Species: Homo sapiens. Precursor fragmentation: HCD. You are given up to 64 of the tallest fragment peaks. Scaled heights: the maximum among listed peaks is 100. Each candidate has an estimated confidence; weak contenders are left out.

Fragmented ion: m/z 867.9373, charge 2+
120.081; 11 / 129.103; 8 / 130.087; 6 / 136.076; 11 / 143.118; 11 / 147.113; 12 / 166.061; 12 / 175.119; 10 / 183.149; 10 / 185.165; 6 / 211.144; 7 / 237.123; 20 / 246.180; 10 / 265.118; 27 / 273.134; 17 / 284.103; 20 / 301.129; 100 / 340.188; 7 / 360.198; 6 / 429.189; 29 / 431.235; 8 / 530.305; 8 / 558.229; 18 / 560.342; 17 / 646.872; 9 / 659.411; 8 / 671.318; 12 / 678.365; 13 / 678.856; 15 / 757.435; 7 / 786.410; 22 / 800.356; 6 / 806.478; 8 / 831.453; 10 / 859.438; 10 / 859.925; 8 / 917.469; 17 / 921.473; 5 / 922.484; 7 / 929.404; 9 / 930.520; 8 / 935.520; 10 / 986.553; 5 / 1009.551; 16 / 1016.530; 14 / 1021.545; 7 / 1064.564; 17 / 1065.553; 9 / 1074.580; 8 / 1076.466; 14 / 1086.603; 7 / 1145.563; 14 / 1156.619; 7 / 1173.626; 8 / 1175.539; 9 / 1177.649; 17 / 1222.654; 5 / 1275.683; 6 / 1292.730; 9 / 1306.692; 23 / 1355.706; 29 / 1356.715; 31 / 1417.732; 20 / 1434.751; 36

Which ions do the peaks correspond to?
Imm-F 120.081; y1-H2O 129.103; y1-NH3 130.087; Imm-Y 136.076; y1 147.113; y2 246.180; a2 273.134; b2 301.129; b3 429.189; b4 558.229; y5 560.342; y6 659.411; b5 671.318; y13 2+ 786.410; b6 800.356; y7 806.478; b7 929.404; y8 935.520; y9 1064.564; b8 1076.466; b9 1175.539; y10 1177.649; y11 1306.692; y12-NH3 1417.732; y12 1434.751

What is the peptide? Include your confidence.
1. YHQEIEEFVSNLVK 99%

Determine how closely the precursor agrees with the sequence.
From the calculated m/z, 867.9385, an error of -1.4 ppm follows.

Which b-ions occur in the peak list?
b2, b3, b4, b5, b6, b7, b8 and b9.

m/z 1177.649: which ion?
The ion y10 gives the peak at m/z 1177.649; it corresponds to the last 10 residues (IEEFVSNLVK), charge 1+.